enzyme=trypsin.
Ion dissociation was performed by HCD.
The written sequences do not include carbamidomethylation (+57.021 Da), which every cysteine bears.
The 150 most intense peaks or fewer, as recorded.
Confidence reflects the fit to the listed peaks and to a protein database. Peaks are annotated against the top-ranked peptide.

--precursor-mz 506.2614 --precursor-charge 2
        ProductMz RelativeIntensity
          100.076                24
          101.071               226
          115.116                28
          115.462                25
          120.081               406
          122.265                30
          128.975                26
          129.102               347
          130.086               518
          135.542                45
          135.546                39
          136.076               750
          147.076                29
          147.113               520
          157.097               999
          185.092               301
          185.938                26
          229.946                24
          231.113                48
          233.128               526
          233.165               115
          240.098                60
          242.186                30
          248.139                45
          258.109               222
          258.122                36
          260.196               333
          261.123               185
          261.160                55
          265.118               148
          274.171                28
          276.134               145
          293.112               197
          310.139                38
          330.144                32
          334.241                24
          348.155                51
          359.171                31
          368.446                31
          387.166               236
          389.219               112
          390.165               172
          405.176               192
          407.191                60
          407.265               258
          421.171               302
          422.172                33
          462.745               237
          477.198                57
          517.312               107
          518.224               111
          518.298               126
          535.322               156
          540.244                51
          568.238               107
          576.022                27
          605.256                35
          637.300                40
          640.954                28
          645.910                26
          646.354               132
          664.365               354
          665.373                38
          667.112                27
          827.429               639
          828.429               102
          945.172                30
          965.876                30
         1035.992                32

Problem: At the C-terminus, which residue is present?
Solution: Lysine [K].

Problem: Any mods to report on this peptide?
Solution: Modifications to report: none.

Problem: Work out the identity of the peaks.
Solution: 157.097 = a2 | 136.076 = Imm-Y | 827.429 = y6 | 233.128 = PY-CO internal | 147.113 = y1 | 130.086 = y1-NH3 | 120.081 = Imm-F | 664.365 = y5 | 129.102 = y1-H2O | 260.196 = y2 | 421.171 = YEQ internal | 185.092 = b2 | 407.265 = y3 | 462.745 = y7²⁺ | 387.166 = EQF-H2O internal | 101.071 = Imm-Q | 258.109 = EQ internal | 293.112 = YE internal | 405.176 = EQF internal | 261.123 = PY internal | 390.165 = PYE internal | 535.322 = y4 | 265.118 = YE-CO internal | 276.134 = QF internal | 646.354 = y5-H2O | 518.298 = y4-NH3 | 233.165 = FL-CO internal | 389.219 = QFL internal | 518.224 = PYEQ internal | 568.238 = YEQF internal | 517.312 = y4-H2O | 828.429 = y6 M+1 | 240.098 = EQ-H2O internal | 477.198 = b4 | 261.160 = FL internal | 348.155 = b3 | 248.139 = QF-CO internal | 665.373 = y5 M+1 | 605.256 = b5 | 422.172 = YEQ internal M+1 | 330.144 = b3-H2O | 242.186 = y2-H2O

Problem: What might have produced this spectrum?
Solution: {"SPYEQFLK": "99%"}